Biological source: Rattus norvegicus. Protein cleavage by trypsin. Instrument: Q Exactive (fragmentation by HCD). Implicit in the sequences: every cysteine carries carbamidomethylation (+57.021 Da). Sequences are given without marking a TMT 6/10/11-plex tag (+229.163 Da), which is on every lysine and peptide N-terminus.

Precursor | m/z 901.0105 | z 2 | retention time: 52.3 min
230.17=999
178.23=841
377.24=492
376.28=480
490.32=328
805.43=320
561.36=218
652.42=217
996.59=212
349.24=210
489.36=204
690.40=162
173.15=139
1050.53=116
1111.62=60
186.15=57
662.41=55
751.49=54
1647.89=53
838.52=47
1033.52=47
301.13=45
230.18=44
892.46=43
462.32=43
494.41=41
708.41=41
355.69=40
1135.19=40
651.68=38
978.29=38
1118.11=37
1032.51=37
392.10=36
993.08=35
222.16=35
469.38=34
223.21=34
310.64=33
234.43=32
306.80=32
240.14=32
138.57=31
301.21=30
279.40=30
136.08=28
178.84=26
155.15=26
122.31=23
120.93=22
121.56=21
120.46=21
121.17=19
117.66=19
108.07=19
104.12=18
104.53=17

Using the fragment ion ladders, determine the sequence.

For precursor m/z 901.0105 and charge 2+: neutral mass 1800.006 Da.

Reading the y ions from the C-terminus, with water plus a proton (19.018) as the start:
y1 376.28: +357.26 = K(+229.16)
y2 489.36: +113.08 = L/I
y3 652.42: +163.06 = Y
y4 751.49: +99.07 = V
y5 838.52: +87.03 = S
y7 996.59: +158.07 = a gap, perhaps A + S, or G + T
y8 1111.62: +115.03 = a mass that would fit D
The last y ion falls 689.39 short of MH+, which corresponds to a gap, not read here

b ions read from the N-terminal end; the starting point is a proton (1.007):
b1 377.24: +376.23 = F with the terminal +229.16
b2 490.32: +113.08 = L/I
b3 561.36: +71.04 = A
b4 690.40: +129.04 = E
b5 805.43: +115.03 = a mass that would fit D
b6 892.46: +87.03 = S
b8 1050.53: +158.07 = a gap, perhaps A + S, or G + T

b 892.46 plus y 838.52 differs from the neutral mass plus two protons by 71.04 = A

Combined: FLAE{115.03}SASVYLK. These steps give only the mass of each gap. Leu and Ile weigh the same, so both are written L.

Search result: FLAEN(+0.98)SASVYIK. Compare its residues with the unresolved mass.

- N(+0.98): calculated 115.027, observed 115.03
Calculated mass 1800.007 Da; observed 1800.006 Da.

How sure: high
Fragment ions: Imm-Y at 136.08, tag ion at 230.17, a1 at 349.24, y1 at 376.28, b1 at 377.24, a2 at 462.32, y2 at 489.36, b2 at 490.32, b3 at 561.36, y3 at 652.42, a4 at 662.41, b4 at 690.40, y4 at 751.49, b5 at 805.43, y5 at 838.52, b6 at 892.46, y7 at 996.59, b8 at 1050.53, y8 at 1111.62